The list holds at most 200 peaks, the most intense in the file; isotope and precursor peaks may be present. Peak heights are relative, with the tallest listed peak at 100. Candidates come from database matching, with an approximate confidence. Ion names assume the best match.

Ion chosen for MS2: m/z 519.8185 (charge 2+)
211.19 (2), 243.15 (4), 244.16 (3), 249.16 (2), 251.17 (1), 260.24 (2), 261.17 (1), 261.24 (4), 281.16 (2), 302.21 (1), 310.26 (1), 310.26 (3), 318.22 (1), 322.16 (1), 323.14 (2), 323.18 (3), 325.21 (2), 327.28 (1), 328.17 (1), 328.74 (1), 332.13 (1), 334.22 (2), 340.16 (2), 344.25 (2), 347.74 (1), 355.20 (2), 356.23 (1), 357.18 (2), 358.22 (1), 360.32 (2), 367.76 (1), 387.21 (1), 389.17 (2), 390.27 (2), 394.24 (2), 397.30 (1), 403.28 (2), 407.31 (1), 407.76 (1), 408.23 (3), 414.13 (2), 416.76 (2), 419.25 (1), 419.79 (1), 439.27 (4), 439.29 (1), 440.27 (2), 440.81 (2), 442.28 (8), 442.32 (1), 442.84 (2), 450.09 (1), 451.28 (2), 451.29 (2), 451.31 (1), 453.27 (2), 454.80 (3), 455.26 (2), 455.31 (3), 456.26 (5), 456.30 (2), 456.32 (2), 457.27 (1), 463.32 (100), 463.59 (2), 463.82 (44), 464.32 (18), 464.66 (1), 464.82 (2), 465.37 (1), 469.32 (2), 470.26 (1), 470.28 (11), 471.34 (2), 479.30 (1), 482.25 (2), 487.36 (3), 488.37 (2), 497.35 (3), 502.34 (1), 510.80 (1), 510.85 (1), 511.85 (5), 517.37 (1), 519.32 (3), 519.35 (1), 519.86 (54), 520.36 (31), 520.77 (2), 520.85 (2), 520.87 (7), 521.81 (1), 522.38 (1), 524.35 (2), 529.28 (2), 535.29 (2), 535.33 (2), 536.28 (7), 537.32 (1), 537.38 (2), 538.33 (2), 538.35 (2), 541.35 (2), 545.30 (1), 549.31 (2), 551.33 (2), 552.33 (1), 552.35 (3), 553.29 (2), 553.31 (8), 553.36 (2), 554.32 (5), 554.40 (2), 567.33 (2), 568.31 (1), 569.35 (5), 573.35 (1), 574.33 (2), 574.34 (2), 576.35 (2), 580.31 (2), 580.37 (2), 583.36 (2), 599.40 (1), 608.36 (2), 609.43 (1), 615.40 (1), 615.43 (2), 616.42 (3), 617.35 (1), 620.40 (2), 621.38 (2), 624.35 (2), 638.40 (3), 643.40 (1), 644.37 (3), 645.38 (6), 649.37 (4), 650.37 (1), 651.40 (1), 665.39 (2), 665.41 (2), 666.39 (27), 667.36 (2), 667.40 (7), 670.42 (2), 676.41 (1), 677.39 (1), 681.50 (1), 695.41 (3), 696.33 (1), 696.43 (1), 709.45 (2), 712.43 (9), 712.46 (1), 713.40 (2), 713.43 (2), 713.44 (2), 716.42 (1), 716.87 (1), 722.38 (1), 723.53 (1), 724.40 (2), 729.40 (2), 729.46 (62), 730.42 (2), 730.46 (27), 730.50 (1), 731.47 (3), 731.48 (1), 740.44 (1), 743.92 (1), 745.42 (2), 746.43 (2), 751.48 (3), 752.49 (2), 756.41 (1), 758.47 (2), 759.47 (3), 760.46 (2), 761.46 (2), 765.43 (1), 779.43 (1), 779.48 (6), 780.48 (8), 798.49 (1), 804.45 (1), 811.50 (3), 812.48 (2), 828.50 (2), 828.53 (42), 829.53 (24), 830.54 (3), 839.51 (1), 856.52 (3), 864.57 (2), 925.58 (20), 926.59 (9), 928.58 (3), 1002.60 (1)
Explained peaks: 487.36 (y4) | 729.46 (y6) | 828.53 (y7) | 925.58 (y8) | 463.32 (y8(2+)) | 211.19 (b2) | 310.26 (b3) | 552.35 (b5) | 666.39 (b6) | 779.48 (b7) | 243.15 (y2-17) | 470.28 (y4-17) | 712.43 (y6-17) | 811.50 (y7-17) | 535.29 (b5-17) | 649.37 (b6-17) | 471.34 (y4-17 M+1) | 650.37 (b6-17 M+1) | 667.36 (b6 M+1) | 730.42 (y6 M+1) | 829.53 (y7 M+1) | 926.59 (y8 M+1)
Putative peptide: LPVNQNILK
Estimated probability: 0.99
Monoisotopic mass: 1037.6233 Da; Precursor mass error: -0.8 ppm; Matched intensity: 39%; Bond coverage: 6 of 8; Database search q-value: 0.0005; Taxon: Saccharomyces cerevisiae; Precursor neutral mass: 1037.622 Da

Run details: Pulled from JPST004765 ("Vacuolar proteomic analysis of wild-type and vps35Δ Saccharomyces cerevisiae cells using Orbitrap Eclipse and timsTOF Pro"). The sample was sourced from Saccharomyces cerevisiae. Recorded for this sample: strain: BY4741; material: isolated vacuoles; genotype: vps35 deletion; time: stationary phase. Protein cleavage by trypsin. MS2 resolution: low (0.5 m/z tolerance).